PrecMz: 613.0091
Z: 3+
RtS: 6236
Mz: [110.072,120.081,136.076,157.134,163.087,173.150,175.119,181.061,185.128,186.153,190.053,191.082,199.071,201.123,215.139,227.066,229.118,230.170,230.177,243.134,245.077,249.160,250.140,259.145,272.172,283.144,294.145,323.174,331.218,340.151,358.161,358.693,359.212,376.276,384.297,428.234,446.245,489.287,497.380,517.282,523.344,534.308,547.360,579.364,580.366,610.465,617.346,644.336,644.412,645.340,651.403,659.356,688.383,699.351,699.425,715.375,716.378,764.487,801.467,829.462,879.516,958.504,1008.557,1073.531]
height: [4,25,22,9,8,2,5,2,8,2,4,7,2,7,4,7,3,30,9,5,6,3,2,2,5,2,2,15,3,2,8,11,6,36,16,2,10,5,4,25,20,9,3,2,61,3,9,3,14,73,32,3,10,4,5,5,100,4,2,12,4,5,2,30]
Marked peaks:
mz,ion
376.276,y1 +K(+229.16)
523.344,y2 +F
580.366,y3 +G
651.403,y4 +A
764.487,y5 +L
879.516,y6 +D
1008.557,y7 +E
359.212,b1 +(+229.16)-E
446.245,b2 +S
517.282,b3 +A
645.340,b4 +Q
716.378,b5 +A
829.462,b6 +I
958.504,b7 +E
1073.531,b8 +D
428.234,b2-H2O
699.351,b5-NH3
331.218,a1
489.287,a3
617.346,a4
688.383,a5
801.467,a6
157.134,int. AI-CO
185.128,int. AI
201.123,int. DL-CO
215.139,int. IE-CO
227.066,int. ED-H2O
229.118,int. DL
243.134,int. IE
245.077,int. ED
340.151,int. IED-H2O
358.161,int. IED
120.081,imm(F)
230.170,whole tag
ID: (+229.16)-ESAQAIEDLAGFK(+229.16)
Confidence: confident, 99%
Mods: a TMT 6/10/11-plex tag on the N-terminus and a TMT 6/10/11-plex tag on K13
Elemental formula: C76[13C]8H135N17[15N]2O26
Calculated monoisotopic mass: 1836.0035 Da
Mass error: +1.1 ppm
Explained intensity: 76%
Protein match: Proliferation marker protein Ki-67 (MKI67, P46013)
Position in protein: 2792-2804
Species: Homo sapiens
Precursor neutral mass: 1836.005 Da

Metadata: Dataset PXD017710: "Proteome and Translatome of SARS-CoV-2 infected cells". The sample was prepared from Homo sapiens. The sample: run type: fraction series; material: cells; fraction: 3. For digestion, trypsin was used. Instrument: Q Exactive HF; fragmentation: HCD.